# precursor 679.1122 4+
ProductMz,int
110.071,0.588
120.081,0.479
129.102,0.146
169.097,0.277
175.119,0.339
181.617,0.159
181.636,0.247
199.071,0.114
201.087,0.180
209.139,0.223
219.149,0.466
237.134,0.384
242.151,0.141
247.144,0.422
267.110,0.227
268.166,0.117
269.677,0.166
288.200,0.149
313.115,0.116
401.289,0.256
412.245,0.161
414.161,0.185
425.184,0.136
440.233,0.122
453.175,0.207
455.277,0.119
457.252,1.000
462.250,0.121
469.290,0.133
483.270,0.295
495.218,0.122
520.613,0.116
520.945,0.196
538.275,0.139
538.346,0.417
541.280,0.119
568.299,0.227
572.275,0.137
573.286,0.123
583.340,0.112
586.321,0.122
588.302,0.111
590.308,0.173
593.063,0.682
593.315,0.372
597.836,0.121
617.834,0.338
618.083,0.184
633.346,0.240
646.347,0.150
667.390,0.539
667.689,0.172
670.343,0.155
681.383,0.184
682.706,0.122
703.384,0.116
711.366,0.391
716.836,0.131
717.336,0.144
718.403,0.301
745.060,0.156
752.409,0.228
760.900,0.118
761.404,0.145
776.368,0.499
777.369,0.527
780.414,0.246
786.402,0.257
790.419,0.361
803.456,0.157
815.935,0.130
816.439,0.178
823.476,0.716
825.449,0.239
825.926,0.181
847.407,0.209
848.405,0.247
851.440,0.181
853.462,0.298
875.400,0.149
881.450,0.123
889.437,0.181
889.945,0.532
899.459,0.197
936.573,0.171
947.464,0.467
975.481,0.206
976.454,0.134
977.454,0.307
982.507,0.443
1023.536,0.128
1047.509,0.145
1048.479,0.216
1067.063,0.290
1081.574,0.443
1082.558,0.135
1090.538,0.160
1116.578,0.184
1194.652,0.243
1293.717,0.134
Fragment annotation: 175.119 y1 +R; 288.200 y2 +L; 401.289 y3 +L; 538.346 y4 +H; 269.677 y4++; 667.390 y5 +E; 823.476 y7 +GV; 412.245 y7++; 936.573 y8 +I; 1194.652 y10 +EE; 597.836 y10++; 1293.717 y11 +V; 780.414 y13++ +HE; 520.613 y13+++; 815.935 y14++ +A; 851.440 y15++ +A; 711.366 y19+++; 247.144 b2 +VF; 483.270 b4 +VH; 899.459 b8; 646.347 b12++; 889.437 b16++; 752.409 b7-H2O; 881.450 b8-H2O; 219.149 a2; 455.277 a4; 495.218 internal HEVE; 110.071 immonium H; 120.081 immonium F; 520.945 y13+++ 13C; 816.439 y14++ 13C
Top hit: VFVHVSTEIAAHEVEEIGVEHLLR
Reliability: high
Modifications: none | Mass error: -1.4 ppm | Bond coverage: 17 of 23 | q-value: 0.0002 | Observed mass: 2712.420 Da | Residues the ladder does not order: V1-F2, V3-H4, S6-E8, G18-V19

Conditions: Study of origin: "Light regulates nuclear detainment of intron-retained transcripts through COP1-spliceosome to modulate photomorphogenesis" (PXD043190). Origin (species): Arabidopsis thaliana. Experimental condition: genotype: DCS3 overexpression (HA tag); treatment: immunoprecipitation bait DCS3 (HA tag). Proteolysis: trypsin. Measured on Orbitrap Fusion (HCD).